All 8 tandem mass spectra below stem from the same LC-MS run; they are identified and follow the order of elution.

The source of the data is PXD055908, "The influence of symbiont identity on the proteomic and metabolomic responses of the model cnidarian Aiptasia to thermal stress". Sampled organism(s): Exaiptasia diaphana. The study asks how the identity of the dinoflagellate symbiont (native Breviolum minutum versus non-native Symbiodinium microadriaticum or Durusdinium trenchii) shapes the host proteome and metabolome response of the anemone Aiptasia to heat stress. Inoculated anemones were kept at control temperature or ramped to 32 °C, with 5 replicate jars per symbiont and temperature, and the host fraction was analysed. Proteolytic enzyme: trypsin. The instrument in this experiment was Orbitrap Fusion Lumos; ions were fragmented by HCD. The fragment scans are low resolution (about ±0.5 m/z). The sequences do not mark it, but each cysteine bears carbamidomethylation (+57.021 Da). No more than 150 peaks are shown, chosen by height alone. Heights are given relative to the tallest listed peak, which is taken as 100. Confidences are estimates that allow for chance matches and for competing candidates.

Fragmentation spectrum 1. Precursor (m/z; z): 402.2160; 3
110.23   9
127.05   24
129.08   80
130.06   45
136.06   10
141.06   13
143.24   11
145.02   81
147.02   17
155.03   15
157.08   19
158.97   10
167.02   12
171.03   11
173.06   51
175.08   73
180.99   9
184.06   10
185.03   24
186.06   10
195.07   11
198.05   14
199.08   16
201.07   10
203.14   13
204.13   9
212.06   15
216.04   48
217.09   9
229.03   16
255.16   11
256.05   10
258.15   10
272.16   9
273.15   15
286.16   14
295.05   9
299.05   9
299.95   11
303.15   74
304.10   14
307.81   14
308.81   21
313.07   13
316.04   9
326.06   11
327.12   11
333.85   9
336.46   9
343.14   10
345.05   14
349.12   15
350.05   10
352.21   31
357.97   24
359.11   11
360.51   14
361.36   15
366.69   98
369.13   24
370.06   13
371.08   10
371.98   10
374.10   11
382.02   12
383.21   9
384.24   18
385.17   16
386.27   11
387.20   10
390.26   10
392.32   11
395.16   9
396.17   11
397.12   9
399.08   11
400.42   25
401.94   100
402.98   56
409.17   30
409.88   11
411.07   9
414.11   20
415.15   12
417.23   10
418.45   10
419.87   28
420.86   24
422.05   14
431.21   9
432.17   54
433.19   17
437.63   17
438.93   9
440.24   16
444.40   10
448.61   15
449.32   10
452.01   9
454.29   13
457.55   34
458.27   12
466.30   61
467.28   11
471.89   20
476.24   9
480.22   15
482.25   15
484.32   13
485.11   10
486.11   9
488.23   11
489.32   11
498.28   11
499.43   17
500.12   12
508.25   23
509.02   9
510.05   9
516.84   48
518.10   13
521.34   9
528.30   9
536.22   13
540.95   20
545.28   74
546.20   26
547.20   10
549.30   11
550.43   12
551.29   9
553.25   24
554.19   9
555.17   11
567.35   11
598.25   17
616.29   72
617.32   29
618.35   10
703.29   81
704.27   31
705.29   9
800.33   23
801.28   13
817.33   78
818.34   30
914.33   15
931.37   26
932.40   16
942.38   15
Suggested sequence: ATTNNSALEKR
Posterior probability: 99%
Not ruled out: none
PTMs: none | Formula: C48H85N17O19 | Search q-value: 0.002 | Precursor neutral mass: 1203.626 Da
Labelled peaks:
145.02 → a2
155.03 → b2-H2O
157.08 → y1-H2O
173.06 → b2
175.08 → y1
295.05 → b6++
303.15 → y2
308.81 → y5++
352.21 → y6++
409.17 → y7++
432.17 → y3
433.19 → y3 isotope
466.30 → y8++
516.84 → y9++
545.28 → y4
546.20 → y4 isotope
567.35 → y10++
616.29 → y5
617.32 → y5 isotope
703.29 → y6
704.27 → y6 isotope
817.33 → y7
818.34 → y7 isotope
931.37 → y8
932.40 → y8 isotope

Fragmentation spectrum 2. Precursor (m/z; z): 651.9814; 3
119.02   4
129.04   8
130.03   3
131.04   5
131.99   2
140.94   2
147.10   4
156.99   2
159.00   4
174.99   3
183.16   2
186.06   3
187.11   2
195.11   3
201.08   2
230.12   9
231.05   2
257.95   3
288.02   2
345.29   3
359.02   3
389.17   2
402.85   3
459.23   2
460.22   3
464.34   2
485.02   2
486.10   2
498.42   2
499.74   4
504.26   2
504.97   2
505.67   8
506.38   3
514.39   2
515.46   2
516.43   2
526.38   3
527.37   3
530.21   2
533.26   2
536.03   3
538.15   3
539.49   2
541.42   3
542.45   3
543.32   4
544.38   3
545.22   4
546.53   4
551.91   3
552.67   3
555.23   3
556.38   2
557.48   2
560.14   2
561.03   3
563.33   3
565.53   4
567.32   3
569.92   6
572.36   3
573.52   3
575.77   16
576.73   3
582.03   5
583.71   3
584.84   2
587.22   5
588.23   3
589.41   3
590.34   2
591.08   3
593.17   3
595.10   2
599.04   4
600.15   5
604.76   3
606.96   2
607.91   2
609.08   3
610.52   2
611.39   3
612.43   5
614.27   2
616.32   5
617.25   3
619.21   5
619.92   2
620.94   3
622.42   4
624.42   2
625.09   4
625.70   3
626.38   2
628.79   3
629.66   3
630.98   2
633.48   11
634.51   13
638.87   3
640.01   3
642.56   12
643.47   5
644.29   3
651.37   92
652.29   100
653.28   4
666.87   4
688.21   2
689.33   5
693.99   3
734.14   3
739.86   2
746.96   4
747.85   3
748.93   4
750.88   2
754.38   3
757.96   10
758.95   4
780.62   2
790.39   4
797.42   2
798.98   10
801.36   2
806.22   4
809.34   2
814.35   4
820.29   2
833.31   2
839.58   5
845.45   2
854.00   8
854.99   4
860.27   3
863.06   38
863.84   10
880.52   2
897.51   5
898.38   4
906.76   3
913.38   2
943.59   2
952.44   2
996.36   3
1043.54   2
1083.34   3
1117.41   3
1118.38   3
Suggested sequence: TQPIHTIEDDDDDRRK
Posterior probability: 99%
Not ruled out: none
PTMs: none | Formula: C79H128N26O32 | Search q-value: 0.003 | Precursor neutral mass: 1952.922 Da
Labelled peaks:
129.04 → y1-H2O
147.10 → y1
230.12 → b2
459.23 → y3
575.77 → b10++ or y14+++
633.48 → b11++
757.96 → y12++
814.35 → y13++
863.06 → y14++

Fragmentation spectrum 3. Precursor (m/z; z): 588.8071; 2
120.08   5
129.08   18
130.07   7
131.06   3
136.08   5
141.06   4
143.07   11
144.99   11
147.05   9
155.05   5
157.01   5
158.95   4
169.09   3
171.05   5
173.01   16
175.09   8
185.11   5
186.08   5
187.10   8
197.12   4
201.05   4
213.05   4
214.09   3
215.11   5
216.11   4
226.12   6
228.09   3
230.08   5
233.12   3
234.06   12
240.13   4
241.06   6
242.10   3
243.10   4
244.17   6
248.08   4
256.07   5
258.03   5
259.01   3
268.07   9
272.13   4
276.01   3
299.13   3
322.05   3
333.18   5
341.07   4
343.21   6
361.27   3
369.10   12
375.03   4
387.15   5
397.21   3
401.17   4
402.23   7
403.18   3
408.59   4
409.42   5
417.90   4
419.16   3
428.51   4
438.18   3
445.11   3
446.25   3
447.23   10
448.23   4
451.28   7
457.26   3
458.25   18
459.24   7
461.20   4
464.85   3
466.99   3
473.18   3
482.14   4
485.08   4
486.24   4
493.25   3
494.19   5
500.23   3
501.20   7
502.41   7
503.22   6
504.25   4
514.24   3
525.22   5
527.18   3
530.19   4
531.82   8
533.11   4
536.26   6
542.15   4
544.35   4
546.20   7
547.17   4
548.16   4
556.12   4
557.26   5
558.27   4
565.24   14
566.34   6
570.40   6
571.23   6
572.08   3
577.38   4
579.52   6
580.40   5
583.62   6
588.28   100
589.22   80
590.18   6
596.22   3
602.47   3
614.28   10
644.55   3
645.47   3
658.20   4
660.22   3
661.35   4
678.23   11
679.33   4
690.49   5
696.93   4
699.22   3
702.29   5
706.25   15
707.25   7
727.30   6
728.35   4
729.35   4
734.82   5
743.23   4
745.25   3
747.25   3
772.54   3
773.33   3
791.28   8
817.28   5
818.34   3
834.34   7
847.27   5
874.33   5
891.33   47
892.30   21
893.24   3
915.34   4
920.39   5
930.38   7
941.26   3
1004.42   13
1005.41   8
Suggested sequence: ATLGQCVNVSK
Posterior probability: 99%
Not ruled out: none
PTMs: only the fixed ones | Formula: C48H85N15O17S | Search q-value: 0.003 | Precursor neutral mass: 1175.600 Da
Labelled peaks:
129.08 → y1-H2O
144.99 → a2
147.05 → y1
155.05 → b2-H2O
173.01 → b2
234.06 → y2
258.03 → a3
268.07 → b3-H2O
333.18 → y3
343.21 → b4
447.23 → y4
448.23 → y4 isotope
546.20 → y5
547.17 → y5 isotope
706.25 → y6
707.25 → y6 isotope
817.28 → y7-NH3
818.34 → y7-NH3 isotope
834.34 → y7
874.33 → y8-NH3
891.33 → y8
892.30 → y8 isotope
1004.42 → y9
1005.41 → y9 isotope

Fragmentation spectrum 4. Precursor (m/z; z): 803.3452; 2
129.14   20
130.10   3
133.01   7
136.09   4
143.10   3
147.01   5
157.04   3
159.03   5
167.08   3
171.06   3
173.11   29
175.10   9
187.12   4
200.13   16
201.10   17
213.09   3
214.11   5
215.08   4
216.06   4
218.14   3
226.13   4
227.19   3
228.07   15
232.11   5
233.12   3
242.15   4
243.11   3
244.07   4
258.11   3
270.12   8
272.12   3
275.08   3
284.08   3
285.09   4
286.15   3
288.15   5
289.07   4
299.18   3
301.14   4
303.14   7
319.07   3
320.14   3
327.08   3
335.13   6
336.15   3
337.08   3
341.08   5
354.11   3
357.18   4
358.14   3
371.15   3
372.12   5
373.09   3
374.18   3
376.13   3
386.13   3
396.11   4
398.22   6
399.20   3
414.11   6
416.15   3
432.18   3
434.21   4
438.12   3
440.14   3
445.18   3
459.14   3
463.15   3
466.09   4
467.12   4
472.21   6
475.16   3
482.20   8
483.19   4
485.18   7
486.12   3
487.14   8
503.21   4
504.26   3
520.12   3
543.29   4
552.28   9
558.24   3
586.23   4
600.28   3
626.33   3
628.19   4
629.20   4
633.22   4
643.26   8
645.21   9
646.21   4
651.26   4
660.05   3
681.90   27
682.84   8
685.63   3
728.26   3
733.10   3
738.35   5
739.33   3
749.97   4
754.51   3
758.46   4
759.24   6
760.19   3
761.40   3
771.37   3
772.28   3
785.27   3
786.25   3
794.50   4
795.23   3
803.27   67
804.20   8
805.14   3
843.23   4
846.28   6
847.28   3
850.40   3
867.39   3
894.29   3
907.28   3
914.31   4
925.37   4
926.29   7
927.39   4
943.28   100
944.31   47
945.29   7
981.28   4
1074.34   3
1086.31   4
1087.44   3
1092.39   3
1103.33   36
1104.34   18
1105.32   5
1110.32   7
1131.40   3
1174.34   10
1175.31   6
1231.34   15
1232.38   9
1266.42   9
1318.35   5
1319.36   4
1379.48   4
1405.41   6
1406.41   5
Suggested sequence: SLSSGACPSNYFCR
Posterior probability: 99%
Not ruled out: none
PTMs: only the fixed ones | Formula: C66H100N20O23S2 | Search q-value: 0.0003 | Precursor neutral mass: 1604.676 Da
Labelled peaks:
136.09 → imm. Y
173.11 → a2
175.10 → y1
201.10 → b2
270.12 → b3-H2O
288.15 → b3
335.13 → y2
357.18 → b4-H2O
414.11 → b5-H2O
432.18 → b5
475.16 → a6
482.20 → y3
485.18 → b6-H2O
486.12 → b6-H2O isotope
503.21 → b6
552.28 → y8++
645.21 → y4
646.21 → y4 isotope
759.24 → y5
846.28 → y6
943.28 → y7
944.31 → y7 isotope
1103.33 → y8
1104.34 → y8 isotope
1174.34 → y9
1175.31 → y9 isotope
1231.34 → y10
1232.38 → y10 isotope
1318.35 → y11
1319.36 → y11 isotope
1405.41 → y12
1406.41 → y12 isotope

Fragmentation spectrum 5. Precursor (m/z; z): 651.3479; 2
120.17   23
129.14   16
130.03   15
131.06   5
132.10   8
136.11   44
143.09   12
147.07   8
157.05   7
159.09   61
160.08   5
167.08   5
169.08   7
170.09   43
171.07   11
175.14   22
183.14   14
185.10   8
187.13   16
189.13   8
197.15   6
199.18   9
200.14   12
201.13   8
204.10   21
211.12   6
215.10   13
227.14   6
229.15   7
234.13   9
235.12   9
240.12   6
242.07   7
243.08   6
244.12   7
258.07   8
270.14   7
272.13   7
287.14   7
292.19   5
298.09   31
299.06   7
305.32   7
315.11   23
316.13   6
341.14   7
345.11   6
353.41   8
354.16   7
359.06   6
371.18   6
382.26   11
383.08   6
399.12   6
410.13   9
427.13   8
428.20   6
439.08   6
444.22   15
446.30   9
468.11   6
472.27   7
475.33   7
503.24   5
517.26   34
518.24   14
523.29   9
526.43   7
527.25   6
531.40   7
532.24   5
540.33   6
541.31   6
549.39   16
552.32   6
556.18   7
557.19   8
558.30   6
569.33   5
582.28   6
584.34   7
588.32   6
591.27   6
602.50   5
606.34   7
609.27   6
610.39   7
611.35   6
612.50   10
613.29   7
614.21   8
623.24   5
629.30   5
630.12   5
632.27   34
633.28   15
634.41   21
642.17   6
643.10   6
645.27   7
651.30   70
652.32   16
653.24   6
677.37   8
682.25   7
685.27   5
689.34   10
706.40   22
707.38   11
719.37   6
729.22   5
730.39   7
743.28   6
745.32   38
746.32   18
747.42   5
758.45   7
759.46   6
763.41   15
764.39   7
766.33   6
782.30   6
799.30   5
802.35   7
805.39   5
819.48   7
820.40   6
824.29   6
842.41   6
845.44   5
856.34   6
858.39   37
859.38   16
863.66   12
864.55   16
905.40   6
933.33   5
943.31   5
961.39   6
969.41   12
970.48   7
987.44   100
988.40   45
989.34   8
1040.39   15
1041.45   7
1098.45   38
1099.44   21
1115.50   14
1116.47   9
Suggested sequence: WQELLDASLAR
Posterior probability: 99%
Not ruled out: none
PTMs: none | Formula: C58H92N16O18 | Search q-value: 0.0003 | Precursor neutral mass: 1300.681 Da
Labelled peaks:
157.05 → y1-H2O
175.14 → y1
287.14 → a2
298.09 → b2-NH3
315.11 → b2
341.14 → y3-H2O
427.13 → b3-NH3
444.22 → b3
446.30 → y4
517.26 → y5
518.24 → y5 isotope
557.19 → b4
632.27 → y6
633.28 → y6 isotope
745.32 → y7
746.32 → y7 isotope
856.34 → b7
858.39 → y8
859.38 → y8 isotope
943.31 → b8
987.44 → y9
988.40 → y9 isotope
1115.50 → y10
1116.47 → y10 isotope

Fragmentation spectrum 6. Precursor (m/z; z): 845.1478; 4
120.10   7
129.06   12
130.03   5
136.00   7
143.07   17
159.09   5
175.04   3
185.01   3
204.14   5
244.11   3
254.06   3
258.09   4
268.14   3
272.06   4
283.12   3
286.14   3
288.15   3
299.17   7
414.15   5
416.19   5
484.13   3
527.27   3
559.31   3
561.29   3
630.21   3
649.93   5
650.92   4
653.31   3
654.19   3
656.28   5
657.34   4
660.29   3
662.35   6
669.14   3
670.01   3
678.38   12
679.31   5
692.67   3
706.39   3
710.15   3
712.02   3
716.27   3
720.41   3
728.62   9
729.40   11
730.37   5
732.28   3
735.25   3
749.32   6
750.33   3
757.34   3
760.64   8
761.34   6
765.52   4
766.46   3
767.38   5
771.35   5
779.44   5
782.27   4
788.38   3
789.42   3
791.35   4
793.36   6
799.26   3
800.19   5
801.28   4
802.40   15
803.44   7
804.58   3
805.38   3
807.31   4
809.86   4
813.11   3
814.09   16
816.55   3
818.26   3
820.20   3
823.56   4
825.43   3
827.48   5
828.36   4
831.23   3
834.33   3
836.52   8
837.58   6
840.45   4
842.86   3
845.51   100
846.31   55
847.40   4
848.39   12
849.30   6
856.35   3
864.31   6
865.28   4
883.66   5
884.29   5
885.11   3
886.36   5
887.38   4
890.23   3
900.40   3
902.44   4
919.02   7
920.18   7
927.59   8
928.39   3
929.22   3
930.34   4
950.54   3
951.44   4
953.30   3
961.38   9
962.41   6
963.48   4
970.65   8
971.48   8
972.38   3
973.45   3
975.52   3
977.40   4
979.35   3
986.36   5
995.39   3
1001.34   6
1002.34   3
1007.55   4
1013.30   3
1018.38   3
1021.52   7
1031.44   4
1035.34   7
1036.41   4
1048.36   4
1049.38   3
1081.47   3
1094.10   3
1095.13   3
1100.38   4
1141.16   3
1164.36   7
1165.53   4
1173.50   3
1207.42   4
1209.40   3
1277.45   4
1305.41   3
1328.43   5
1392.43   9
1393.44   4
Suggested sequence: VGDKFDWISGSGSTSSYFTGPSIDHSTGTAQGK
Posterior probability: 99%
Not ruled out: none
PTMs: none | Formula: C147H217N39O53 | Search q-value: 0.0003 | Precursor neutral mass: 3376.562 Da
Labelled peaks:
120.10 → imm. F
129.06 → a2 or y1-H2O
136.00 → imm. Y
159.09 → imm. W
204.14 → y2
244.11 → a3
272.06 → b3
561.29 → y6
649.93 → y13++
678.38 → y14++
749.32 → y8
750.33 → y8 isotope
802.40 → y16++
848.39 → b7
849.30 → b7 isotope
886.36 → y9
887.38 → y9 isotope
927.59 → y18++
961.38 → b8 or b18++
1001.34 → y10
1002.34 → y10 isotope
1021.52 → y20++
1048.36 → b9
1049.38 → b9 isotope

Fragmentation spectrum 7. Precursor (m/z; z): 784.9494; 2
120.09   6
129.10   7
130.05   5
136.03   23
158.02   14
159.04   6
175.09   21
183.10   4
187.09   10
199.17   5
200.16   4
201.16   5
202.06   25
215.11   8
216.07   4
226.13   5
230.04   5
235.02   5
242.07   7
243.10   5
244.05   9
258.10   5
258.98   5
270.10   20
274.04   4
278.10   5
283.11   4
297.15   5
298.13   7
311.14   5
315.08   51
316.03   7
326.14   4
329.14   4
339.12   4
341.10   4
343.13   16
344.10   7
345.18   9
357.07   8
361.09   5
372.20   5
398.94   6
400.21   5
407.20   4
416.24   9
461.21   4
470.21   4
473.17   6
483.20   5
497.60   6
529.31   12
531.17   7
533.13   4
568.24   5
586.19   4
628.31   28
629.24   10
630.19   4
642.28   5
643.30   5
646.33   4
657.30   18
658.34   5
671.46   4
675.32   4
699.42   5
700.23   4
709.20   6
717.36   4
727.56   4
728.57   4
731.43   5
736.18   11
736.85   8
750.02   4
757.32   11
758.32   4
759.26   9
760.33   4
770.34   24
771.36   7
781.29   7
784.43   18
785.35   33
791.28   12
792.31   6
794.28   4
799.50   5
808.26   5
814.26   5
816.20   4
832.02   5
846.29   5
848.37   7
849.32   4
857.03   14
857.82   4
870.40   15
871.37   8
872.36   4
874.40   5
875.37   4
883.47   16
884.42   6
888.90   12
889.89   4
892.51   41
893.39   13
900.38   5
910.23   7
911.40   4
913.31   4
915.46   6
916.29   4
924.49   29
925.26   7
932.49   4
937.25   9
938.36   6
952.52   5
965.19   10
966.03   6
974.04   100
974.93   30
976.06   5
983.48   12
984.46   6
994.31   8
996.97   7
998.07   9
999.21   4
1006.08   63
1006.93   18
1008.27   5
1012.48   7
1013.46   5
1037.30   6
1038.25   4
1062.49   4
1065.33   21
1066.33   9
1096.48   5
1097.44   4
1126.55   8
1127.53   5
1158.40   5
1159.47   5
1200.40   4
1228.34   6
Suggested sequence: TLEELLLDIERPK
Posterior probability: 90%
Not ruled out: none
PTMs: none | Formula: C70H121N17O23 | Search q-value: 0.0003 | Precursor neutral mass: 1567.884 Da
Labelled peaks:
187.09 → a2
215.11 → b2
244.05 → y2
326.14 → b3-H2O
400.21 → y3
473.17 → b4
529.31 → y4
568.24 → b5-H2O
586.19 → b5
642.28 → y5
699.42 → b6
757.32 → y6
758.32 → y6 isotope
870.40 → y7
871.37 → y7 isotope
983.48 → y8
984.46 → y8 isotope

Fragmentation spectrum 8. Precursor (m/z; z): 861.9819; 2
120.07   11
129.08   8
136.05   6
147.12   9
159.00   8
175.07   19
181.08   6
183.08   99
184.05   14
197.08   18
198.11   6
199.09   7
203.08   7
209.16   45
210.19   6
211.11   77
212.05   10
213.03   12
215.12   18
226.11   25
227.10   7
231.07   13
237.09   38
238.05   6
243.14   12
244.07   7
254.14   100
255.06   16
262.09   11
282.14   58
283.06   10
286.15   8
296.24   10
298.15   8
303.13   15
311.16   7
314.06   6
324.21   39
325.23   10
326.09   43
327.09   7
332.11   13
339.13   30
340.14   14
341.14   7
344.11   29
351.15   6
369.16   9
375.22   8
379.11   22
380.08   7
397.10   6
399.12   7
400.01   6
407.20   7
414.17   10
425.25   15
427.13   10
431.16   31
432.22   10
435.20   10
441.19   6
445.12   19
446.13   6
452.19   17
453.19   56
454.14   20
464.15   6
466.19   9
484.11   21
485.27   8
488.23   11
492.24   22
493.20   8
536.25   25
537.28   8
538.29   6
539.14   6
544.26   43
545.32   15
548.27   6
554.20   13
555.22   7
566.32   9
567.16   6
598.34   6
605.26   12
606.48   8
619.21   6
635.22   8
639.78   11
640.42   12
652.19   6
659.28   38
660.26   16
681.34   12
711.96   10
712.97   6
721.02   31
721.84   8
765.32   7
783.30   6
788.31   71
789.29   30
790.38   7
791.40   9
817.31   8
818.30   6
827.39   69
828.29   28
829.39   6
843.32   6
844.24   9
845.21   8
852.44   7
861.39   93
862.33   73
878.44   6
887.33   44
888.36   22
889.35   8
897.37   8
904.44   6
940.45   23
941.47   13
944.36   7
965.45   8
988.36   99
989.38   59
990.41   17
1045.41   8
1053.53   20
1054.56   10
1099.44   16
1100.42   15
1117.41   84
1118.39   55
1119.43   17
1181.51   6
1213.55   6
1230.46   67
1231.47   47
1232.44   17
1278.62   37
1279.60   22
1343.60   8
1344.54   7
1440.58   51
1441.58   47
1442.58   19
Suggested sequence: (ac)-ATETPQLLPLELIDK
Posterior probability: 90%
Not ruled out: none
PTMs: acetylation on the N-terminus | Formula: C78H131N17O26 | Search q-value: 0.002 | Precursor neutral mass: 1721.949 Da
Labelled peaks:
129.08 → y1-H2O
147.12 → y1
197.08 → b2-H2O
215.12 → b2
262.09 → y2
326.09 → b3-H2O
344.11 → b3
375.22 → y3
427.13 → b4-H2O
445.12 → b4
446.13 → b4 isotope
488.23 → y4
652.19 → b6-H2O
765.32 → b7-H2O
783.30 → b7
827.39 → y7
828.29 → y7 isotope
878.44 → b8-H2O
940.45 → y8
941.47 → y8 isotope
1053.53 → y9
1054.56 → y9 isotope
1278.62 → y11
1279.60 → y11 isotope